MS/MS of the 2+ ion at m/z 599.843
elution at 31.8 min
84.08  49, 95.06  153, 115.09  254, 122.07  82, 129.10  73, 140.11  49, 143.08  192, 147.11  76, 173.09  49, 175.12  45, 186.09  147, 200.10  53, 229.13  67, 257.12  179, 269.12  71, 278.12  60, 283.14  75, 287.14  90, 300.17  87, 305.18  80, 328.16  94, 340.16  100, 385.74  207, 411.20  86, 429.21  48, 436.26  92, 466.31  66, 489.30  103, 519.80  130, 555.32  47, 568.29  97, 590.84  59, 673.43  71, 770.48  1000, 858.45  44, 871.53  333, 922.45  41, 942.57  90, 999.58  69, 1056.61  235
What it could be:
1. AAGGATPK[+56.0262]K[+56.0262]SAK 90%
Modifications: propionylation on K8 and propionylation on K9
Formula: C52H91N15O17
Bonds covered: 9 of 11
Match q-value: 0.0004
Protein's organism: Homo sapiens
Observed mass: 1197.671 Da
Stretches of unproven order: S10-A11
Fragment assignments: 147.11 = y1 +K; 305.18 = y3 +SA; 489.30 = y4 +K[+56.0262]; 673.43 = y5 +K[+56.0262]; 770.48 = y6 +P; 385.74 = y6^2+; 871.53 = y7 +T; 436.26 = y7^2+; 942.57 = y8 +A; 999.58 = y9 +G; 1056.61 = y10 +G; 143.08 = b2 +AA; 200.10 = b3 +G; 257.12 = b4 +G; 328.16 = b5 +A; 429.21 = b6 +T; 129.10 = y1-18; 519.80 = y10-18^2+; 555.32 = y11-18^2+; 411.20 = b6-18; 115.09 = a2; 229.13 = a4; 300.17 = a5; 590.84 = p-18^2+; 173.09 = internal AT; 186.09 = internal AGG; 287.14 = internal GGAT; 466.31 = internal PK[+56.0262]K[+56.0262]; 84.08 = imm K-17

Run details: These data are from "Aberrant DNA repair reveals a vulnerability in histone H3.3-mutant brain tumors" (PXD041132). This one is from Homo sapiens. Recorded for this sample: strain: U2OS; material: cells (histone gel bands from total extract). Enzyme: trypsin. Instrument = Q Exactive HF; fragmentation = HCD.